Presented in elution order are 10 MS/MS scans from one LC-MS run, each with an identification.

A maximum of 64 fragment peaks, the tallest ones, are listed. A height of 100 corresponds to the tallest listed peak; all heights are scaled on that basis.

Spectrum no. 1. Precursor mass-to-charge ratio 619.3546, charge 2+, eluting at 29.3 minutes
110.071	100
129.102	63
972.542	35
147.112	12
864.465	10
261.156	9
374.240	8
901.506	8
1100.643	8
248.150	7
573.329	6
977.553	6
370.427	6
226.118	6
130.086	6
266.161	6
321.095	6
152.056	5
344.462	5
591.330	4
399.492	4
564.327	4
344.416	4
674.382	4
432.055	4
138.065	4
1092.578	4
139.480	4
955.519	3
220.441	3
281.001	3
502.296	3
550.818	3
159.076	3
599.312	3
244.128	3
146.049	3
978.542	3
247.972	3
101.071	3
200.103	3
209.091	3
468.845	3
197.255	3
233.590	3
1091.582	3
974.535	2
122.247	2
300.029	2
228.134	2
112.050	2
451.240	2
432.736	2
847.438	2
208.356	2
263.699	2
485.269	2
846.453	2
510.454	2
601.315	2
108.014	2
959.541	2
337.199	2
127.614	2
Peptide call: HKANLTAQINK
Chance of being right: 99%
Formula: C53H92N18O16; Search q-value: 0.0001; Protein match: Small ribosomal subunit protein bS20 (rpsT, P0A7U9); Protein positions: 75-85
Peak identities: imm(Q) 101.071 | imm(H) 110.071 | y1-H2O 129.102 | y1-NH3 130.086 | y1 147.112 | internal AQ 200.103 | internal NL 228.134 | y2-NH3 244.128 | b2-H2O 248.150 | y2 261.156 | b2 266.161 | b3 337.199 | y3 374.240 | b8^2 432.736 | b4 451.240 | y4-NH3 485.269 | y4 502.296 | y10^2 550.818 | b5 564.327 | y5 573.329 | y6 674.382 | b8-H2O 846.453 | b8-NH3 847.438 | b8 864.465 | y8 901.506 | y9-NH3 955.519 | b9-H2O 959.541 | y9 972.542 | b9 977.553 | b10 1091.582 | y10 1100.643

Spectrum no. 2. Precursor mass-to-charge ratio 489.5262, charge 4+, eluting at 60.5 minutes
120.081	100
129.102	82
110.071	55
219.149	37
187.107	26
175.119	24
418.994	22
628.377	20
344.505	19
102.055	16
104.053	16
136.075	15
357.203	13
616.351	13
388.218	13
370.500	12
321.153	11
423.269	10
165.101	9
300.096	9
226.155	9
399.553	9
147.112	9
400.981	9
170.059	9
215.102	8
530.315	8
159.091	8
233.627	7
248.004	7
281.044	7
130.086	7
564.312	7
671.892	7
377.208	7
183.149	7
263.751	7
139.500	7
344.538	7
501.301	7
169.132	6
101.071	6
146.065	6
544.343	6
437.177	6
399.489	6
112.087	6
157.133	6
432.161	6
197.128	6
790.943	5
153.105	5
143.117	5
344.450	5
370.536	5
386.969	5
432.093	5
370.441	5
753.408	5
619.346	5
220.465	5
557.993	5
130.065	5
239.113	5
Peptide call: VFQTHSPVVDSISVKRR
Chance of being right: 90%
Formula: C86H143N27O25; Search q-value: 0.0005; Protein match: Large ribosomal subunit protein bL19 (rplS, P0A7K8); Protein positions: 73-89
Peak identities: imm(Q) 101.071 | imm(H) 110.071 | imm(R-NH3) 112.087 | imm(F) 120.081 | y1 175.119 | a2 219.149 | y7^2 423.269 | y9^2 530.315 | y16^3 619.346 | y11^2 628.377 | y12^2 671.892 | y14^2 790.943

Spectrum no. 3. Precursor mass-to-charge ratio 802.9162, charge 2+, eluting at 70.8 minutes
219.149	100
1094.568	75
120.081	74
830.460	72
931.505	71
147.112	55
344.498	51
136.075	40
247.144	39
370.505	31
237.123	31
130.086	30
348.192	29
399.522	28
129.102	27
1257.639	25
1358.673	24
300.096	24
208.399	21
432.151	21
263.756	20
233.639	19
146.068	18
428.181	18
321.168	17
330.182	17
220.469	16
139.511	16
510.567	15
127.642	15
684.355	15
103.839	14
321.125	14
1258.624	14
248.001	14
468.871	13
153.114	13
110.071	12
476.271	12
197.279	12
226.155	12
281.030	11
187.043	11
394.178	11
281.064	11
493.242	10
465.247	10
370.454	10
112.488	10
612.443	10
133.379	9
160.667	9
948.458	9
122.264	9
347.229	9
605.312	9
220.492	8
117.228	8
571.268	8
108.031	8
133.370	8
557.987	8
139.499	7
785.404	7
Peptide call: VFTYYTPKEESIK
Chance of being right: 99%
Formula: C76H113N15O23; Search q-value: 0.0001; Protein match: Glycerol-3-phosphate acyltransferase (plsB, P58130); Protein positions: 91-103
Peak identities: imm(F) 120.081 | y1-H2O 129.102 | y1-NH3 130.086 | imm(Y) 136.075 | y1 147.112 | a2 219.149 | internal PK 226.155 | b2 247.144 | b3-H2O 330.182 | y3 347.229 | b3 348.192 | internal TYY 428.181 | y4 476.271 | b4-H2O 493.242 | internal PKEES 571.268 | y5 605.312 | internal PKEESI 684.355 | y7 830.460 | y8 931.505 | y9 1094.568 | y10 1257.639 | y11 1358.673

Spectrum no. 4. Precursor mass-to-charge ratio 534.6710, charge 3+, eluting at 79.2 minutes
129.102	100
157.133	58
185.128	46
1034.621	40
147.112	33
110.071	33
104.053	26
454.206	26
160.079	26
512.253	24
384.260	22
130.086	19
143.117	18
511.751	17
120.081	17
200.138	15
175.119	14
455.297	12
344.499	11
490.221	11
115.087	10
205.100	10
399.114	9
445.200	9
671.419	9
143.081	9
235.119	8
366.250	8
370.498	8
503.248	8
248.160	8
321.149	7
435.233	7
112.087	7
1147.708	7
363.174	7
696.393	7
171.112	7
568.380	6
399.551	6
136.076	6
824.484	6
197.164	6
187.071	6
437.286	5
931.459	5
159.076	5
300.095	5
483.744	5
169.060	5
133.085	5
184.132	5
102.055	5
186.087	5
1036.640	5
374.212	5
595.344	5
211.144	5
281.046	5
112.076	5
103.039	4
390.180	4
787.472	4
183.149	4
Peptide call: LAAAKLPIKTTFVTK
Chance of being right: 98%
Formula: C76H132N18O19; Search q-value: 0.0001; Protein match: Large ribosomal subunit protein uL16 (rplP, P0ADY9); Protein positions: 119-133
Peak identities: imm(F) 120.081 | y1-H2O 129.102 | y1-NH3 130.086 | y1 147.112 | a2 157.133 | b2 185.128 | y2 248.160 | internal AAKL 384.260 | b5-H2O 437.286 | b5 455.297 | b6 568.380 | y5 595.344 | y6 696.393 | y7 824.484 | y9 1034.621 | y10 1147.708

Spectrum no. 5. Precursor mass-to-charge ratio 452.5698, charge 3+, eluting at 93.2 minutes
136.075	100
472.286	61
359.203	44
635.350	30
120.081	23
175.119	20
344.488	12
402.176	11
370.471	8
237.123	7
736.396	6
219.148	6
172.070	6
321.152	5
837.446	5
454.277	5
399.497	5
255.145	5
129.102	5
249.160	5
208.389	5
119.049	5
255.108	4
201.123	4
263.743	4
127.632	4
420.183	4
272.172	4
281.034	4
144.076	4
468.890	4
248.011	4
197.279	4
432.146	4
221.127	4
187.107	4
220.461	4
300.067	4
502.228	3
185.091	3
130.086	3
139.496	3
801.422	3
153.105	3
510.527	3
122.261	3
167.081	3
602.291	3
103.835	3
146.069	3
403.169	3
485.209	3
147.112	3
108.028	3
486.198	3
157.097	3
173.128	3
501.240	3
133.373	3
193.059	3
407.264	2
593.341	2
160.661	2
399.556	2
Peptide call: NGTFVTTYLSPR
Chance of being right: 99%
Formula: C61H94N16O19; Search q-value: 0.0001; Protein match: Phosphatidylserine decarboxylase proenzyme (psd, P0A8K3); Protein positions: 130-141
Peak identities: imm(F) 120.081 | imm(Y) 136.075 | a2 144.076 | internal SP-CO 157.097 | internal SP-H2O 167.081 | b2 172.070 | internal VT-CO 173.128 | y1 175.119 | internal SP 185.091 | internal VT 201.123 | b3-H2O 255.108 | y2-NH3 255.145 | y2 272.172 | y3 359.203 | b4-H2O 402.176 | b4 420.183 | y4-H2O 454.277 | y4 472.286 | b5-H2O 501.240 | b5-NH3 502.228 | b6-H2O 602.291 | y5 635.350 | y6 736.396 | y7 837.446

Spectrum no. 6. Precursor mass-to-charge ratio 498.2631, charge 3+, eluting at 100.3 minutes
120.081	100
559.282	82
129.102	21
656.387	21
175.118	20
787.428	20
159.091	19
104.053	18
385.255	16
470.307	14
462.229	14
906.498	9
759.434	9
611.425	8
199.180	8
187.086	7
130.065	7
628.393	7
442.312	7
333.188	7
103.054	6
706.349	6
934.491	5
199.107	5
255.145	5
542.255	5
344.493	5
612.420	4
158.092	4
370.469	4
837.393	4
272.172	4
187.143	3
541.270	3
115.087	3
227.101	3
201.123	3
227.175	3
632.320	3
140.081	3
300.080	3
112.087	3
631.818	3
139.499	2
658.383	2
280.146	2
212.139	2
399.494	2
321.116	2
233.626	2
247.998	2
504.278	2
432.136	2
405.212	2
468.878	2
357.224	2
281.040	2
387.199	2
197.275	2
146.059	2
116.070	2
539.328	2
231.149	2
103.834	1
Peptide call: RISIWMFPEGTR
Chance of being right: 99%
Formula: C68H105N19O17S; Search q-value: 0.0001; Protein match: 1-acyl-sn-glycerol-3-phosphate acyltransferase (plsC, P26647); Protein positions: 139-150
Peak identities: imm(M) 104.053 | imm(R-NH3) 112.087 | imm(F) 120.081 | y1-NH3 158.092 | imm(W) 159.091 | y1 175.118 | internal PE-CO 199.107 | internal IS 201.123 | internal PE 227.101 | y5^2 280.146 | y3 333.188 | b3 357.224 | internal SIW 387.199 | a4 442.312 | y4 462.229 | b4 470.307 | y5-H2O 541.270 | y5-NH3 542.255 | y5 559.282 | a5 628.393 | b5 656.387 | y6 706.349 | a6 759.434 | b6 787.428 | y7 837.393 | a7 906.498 | b7 934.491

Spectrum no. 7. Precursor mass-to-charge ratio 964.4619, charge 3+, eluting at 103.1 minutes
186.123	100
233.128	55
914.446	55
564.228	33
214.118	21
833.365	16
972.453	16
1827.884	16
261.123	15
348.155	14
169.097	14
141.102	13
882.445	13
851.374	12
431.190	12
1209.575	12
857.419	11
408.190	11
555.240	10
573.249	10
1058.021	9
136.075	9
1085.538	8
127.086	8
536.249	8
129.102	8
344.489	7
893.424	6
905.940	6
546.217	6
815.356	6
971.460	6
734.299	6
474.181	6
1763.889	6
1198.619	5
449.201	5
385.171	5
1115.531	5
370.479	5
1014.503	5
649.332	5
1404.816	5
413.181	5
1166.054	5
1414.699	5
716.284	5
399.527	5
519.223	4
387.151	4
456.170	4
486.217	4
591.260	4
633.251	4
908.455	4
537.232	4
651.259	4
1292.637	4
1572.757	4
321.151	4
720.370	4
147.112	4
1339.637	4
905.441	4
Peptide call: NVPYSTDSTVPSASASELIDHALQM[Oxidation]NK
Chance of being right: 99%
Formula: C122H195N33O46S; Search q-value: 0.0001; Protein match: Glycerol-3-phosphate acyltransferase (plsB, P58130); Protein positions: 558-584
Peak identities: y1-H2O 129.102 | imm(Y) 136.075 | y1 147.112 | a2 186.123 | b2 214.118 | internal PY-CO 233.128 | internal PY 261.123 | internal PYS 348.155 | y3 408.190 | internal PYST 449.201 | y4-NH3 519.223 | y4 536.249 | internal PYSTD 564.228 | y5 649.332 | internal PYSTDS 651.259 | y6 720.370 | y7 857.419 | y17-CH4SO^2 882.445 | y25^3 893.424 | y17-H2O^2 905.441 | y17-NH3^2 905.940 | y8-CH4SO 908.455 | y17^2 914.446 | y8 972.453 | y19^2 1014.503 | y20^2 1058.021 | y9 1085.538 | y21^2 1115.531 | y22^2 1166.054 | y10 1198.619 | y23^2 1209.575 | y25^2 1339.637 | y12 1414.699 | y14 1572.757 | y17-CH4SO 1763.889 | y17 1827.884

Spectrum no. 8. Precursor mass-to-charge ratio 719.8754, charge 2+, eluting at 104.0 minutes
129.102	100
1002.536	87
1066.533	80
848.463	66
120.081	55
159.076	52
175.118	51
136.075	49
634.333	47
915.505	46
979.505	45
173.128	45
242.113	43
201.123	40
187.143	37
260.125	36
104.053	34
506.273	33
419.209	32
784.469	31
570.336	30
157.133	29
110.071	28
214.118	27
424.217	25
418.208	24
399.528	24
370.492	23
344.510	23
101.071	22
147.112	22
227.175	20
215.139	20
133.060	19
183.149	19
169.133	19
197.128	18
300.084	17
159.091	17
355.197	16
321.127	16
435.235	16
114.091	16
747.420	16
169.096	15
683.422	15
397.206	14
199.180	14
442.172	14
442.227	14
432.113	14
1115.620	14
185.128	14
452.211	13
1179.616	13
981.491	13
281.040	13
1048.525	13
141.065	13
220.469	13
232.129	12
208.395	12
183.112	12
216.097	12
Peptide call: TGTLSMTIQAM[Oxidation]LR
Chance of being right: 99%
Formula: C59H107N17O20S2; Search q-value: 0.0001; Protein match: Glycerol-3-phosphate acyltransferase (plsB, P58130); Protein positions: 399-411
Peak identities: imm(Q) 101.071 | imm(M) 104.053 | b2-H2O 141.065 | b2 159.076 | y1 175.118 | a3 232.129 | b3-H2O 242.113 | b3 260.125 | b4-H2O 355.197 | y3-NH3 418.208 | y3 435.235 | b5-H2O 442.227 | y4 506.273 | y5-CH4SO 570.336 | y5 634.333 | y6-CH4SO 683.422 | y6 747.420 | y7-CH4SO 784.469 | y7 848.463 | y8-CH4SO 915.505 | y8 979.505 | y9-CH4SO 1002.536 | y9-H2O 1048.525 | y9 1066.533 | y10-CH4SO 1115.620 | y10 1179.616

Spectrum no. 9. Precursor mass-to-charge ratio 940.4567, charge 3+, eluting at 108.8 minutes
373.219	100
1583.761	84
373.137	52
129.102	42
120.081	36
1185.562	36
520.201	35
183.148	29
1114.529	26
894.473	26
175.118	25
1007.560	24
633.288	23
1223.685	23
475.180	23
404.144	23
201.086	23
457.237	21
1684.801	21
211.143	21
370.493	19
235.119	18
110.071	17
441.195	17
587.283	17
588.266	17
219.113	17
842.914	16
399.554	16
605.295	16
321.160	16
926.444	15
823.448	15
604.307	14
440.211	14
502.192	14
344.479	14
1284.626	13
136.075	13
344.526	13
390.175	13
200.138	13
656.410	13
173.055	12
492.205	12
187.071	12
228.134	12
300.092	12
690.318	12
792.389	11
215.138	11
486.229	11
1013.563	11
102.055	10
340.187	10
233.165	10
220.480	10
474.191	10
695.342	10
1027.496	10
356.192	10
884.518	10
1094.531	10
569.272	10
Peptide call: DGEAFLFGANITPMAVASTHVVCDPTR
Chance of being right: 99%
Formula: C123H191N33O39S2; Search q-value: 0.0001; Protein match: SsrA-binding protein (smpB, P0A834); Protein positions: 60-86
Peak identities: imm(E) 102.055 | imm(H) 110.071 | imm(F) 120.081 | b2 173.055 | y1 175.118 | internal GE 187.071 | internal NI-CO 200.138 | internal EA 201.086 | internal IT 215.138 | internal AF 219.113 | internal NI 228.134 | y3-NH3 356.192 | b4 373.137 | y3 373.219 | internal FGAN 390.175 | a5 492.205 | b5-H2O 502.192 | b5 520.201 | a6 605.295 | b6 633.288 | y6 690.318 | y15^2 792.389 | y16^2 842.914 | y8 926.444 | y9 1027.496 | y10 1114.529 | y11 1185.562 | y12 1284.626 | y15 1583.761 | y16 1684.801

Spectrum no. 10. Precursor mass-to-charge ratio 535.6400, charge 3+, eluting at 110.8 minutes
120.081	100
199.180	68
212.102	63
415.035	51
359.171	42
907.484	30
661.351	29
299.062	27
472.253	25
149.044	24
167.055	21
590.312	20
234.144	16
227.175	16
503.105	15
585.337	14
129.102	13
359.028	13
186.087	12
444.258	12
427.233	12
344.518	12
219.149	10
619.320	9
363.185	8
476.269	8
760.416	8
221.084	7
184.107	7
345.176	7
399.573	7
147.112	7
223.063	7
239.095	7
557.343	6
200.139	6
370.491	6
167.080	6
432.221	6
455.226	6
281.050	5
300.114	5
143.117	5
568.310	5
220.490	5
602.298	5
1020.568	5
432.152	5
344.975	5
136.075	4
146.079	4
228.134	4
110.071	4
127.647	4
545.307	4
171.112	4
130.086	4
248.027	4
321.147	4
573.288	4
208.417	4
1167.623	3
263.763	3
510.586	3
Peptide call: LLPNFIFVANIESK
Chance of being right: 99%
Formula: C77H121N17O20; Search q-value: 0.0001; Protein match: Glycine--tRNA ligase beta subunit (glyS, P67031); Protein positions: 297-310
Peak identities: imm(F) 120.081 | y1-H2O 129.102 | y1-NH3 130.086 | internal VA-CO 143.117 | y1 147.112 | internal VA 171.112 | internal PN-CO 184.107 | internal AN 186.087 | a2 199.180 | internal NI-CO 200.139 | internal PN 212.102 | b2 227.175 | internal NI 228.134 | y2 234.144 | y3-H2O 345.176 | internal PNF 359.171 | y3 363.185 | internal FVAN 432.221 | internal LPNF 472.253 | y4 476.269 | a5 557.343 | b5-NH3 568.310 | y5-NH3 573.288 | b5 585.337 | y5 590.312 | internal PNFIF 619.320 | y6 661.351 | y7 760.416 | y8 907.484 | y9 1020.568

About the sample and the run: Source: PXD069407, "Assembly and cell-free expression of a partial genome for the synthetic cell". PURE reactions (37 °C, 16 h) digested overnight with trypsin in ammonium bicarbonate; nano-LC C18 (50 cm, 105 min gradient) on Q Exactive Plus, data-dependent top-10 HCD. The digest was prepared with trypsin.